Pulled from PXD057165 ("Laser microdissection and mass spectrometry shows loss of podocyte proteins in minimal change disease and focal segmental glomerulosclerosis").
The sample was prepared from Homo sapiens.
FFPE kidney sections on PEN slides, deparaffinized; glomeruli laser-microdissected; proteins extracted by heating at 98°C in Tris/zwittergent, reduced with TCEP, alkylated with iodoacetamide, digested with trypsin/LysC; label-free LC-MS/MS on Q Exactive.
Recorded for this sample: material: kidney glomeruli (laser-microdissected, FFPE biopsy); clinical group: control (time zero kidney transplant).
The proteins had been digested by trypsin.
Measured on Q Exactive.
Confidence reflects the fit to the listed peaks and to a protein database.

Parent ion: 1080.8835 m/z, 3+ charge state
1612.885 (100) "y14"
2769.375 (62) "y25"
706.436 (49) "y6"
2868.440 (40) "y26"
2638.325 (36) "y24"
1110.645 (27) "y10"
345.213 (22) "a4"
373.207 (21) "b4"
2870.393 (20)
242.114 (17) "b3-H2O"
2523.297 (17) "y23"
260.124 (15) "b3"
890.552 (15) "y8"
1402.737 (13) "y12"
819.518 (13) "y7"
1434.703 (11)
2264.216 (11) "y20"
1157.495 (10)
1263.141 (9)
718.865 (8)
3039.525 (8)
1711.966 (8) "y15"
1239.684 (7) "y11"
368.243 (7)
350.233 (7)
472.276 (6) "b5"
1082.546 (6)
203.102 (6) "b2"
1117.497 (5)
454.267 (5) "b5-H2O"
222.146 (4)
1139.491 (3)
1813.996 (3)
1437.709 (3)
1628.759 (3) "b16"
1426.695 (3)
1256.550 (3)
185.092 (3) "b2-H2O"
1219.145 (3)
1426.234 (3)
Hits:
1) TTGIVMDSGDGVTH[+57.0215]TVPIYEGYALPHAILR 65%